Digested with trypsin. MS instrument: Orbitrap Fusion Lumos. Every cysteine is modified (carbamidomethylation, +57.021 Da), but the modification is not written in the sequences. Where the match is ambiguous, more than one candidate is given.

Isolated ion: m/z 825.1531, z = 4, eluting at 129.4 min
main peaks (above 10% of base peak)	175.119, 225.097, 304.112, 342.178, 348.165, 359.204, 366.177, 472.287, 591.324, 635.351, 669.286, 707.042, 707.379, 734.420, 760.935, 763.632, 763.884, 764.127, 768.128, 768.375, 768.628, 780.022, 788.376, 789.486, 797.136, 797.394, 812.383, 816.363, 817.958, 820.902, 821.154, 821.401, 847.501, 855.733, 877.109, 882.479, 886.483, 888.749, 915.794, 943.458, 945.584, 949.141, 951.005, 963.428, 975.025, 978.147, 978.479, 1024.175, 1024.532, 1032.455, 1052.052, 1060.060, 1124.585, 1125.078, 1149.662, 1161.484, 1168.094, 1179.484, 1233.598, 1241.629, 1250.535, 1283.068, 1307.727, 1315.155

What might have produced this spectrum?
LDHSTDFFSEAFEHNGRPYSLLVYIPSR (prob. 99%)

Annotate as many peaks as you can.
ion	m/z
y1 +R	175.12
y3 +PS	359.20
y4 +I	472.29
y5 +Y	635.35
y6 +V	734.42
y7 +L	847.50
y11	1307.73
y13++ +GR	760.94
y14++ +N	817.96
y15++ +H	886.48
y15+++	591.32
y16++ +E	951.01
y17++ +F	1024.53
y18++ +A	1060.06
y18+++	707.04
y19++ +E	1124.59
y20++ +S	1168.09
y21++ +F	1241.63
y22++ +F	1315.16
y22+++	877.11
y24+++ +TD	949.14
y25+++ +S	978.15
y26++++ +H	768.13
b3 +LDH	366.18
b6 +STD	669.29
b7 +F	816.36
b8 +F	963.43
b10 +SE	1179.48
b11 +A	1250.54
b20+++	780.02
y3-NH3	342.18
b3-H2O	348.17
b9-H2O	1032.46
b10-H2O	1161.48
precursor-NH3++++	820.90
int HS	225.10
int STD	304.11
y18+++ M+1	707.38
y26++++ M+1	768.38
y26++++ M+2	768.63
precursor-NH3++++ M+1	821.15
precursor-NH3++++ M+2	821.40
y25+++ M+1	978.48
y19++ M+1	1125.08